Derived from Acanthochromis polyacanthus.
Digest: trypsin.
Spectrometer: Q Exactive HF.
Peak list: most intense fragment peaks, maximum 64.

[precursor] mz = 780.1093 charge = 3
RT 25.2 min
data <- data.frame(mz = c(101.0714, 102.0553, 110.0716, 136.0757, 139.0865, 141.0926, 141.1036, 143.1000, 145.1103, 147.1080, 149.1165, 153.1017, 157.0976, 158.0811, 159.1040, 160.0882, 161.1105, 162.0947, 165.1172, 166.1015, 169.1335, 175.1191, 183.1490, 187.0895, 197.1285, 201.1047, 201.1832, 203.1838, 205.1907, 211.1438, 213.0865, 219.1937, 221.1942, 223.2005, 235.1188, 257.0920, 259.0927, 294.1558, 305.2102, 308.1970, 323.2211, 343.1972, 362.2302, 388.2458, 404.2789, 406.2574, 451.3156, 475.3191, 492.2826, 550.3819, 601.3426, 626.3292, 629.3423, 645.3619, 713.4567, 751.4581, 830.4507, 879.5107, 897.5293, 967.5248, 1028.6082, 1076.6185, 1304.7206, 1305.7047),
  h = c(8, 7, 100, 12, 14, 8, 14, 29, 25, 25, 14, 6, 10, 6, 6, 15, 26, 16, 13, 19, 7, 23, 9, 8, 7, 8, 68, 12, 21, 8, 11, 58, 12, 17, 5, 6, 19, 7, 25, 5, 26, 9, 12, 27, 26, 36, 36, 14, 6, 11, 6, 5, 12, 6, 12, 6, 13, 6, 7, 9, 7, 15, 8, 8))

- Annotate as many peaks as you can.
  451.3156 y1 +K(itraq8)
550.3819 y2 +V
751.4581 y4 +SN
1076.6185 y7 +PDL
1304.7206 y9 +PM
406.2574 b1 +(itraq8)-T
897.5293 b6
879.5107 b6-H2O
475.3191 a2
308.1970 internal PPL
492.2826 internal PPLPS
110.0716 imm H
305.2102 tag ion

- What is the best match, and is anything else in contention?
  (itraq8)-TPPLPSHPMPDLSNVK(itraq8)
Estimated probability: 0.99

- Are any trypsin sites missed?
  Count: 0.